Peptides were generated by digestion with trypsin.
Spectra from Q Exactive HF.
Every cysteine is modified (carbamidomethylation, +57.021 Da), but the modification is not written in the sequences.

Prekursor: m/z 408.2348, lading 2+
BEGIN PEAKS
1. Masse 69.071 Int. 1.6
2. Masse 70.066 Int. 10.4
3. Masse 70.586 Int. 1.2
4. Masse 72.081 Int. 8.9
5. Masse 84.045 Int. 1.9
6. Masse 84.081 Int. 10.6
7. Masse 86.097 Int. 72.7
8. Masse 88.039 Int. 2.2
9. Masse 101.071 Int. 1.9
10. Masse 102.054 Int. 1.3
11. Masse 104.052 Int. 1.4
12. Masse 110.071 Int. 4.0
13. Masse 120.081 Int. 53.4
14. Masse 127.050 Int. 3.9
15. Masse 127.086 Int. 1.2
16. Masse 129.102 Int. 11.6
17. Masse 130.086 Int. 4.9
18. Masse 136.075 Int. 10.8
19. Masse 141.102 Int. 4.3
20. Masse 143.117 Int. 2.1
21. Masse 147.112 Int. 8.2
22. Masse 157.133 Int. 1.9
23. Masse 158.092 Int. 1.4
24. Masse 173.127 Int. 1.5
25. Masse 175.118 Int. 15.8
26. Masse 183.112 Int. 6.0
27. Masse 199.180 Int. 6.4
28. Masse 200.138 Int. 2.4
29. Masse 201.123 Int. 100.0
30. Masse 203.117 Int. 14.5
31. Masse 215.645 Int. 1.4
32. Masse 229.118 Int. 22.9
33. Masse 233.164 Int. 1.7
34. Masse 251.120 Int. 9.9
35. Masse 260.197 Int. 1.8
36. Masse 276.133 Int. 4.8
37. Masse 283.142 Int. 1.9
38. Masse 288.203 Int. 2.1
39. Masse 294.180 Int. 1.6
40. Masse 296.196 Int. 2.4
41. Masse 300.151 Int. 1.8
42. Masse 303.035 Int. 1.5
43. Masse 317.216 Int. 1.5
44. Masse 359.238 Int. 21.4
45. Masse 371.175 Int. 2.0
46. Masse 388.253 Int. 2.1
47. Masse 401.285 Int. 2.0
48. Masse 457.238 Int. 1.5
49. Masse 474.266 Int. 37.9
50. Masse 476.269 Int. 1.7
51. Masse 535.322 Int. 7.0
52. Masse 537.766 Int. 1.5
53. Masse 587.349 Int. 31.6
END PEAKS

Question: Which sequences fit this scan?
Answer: {"DLIDAIR": "98%"}

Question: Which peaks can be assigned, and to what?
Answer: 175.12 is y1 +R | 288.20 is y2 +I | 359.24 is y3 +A | 474.27 is y4 +D | 587.35 is y5 +I | 294.18 is y5++ | 229.12 is b2 +DL | 158.09 is y1-NH3 | 457.24 is y4-NH3 | 88.04 is a1 | 201.12 is a2 | 86.10 is Imm-L/I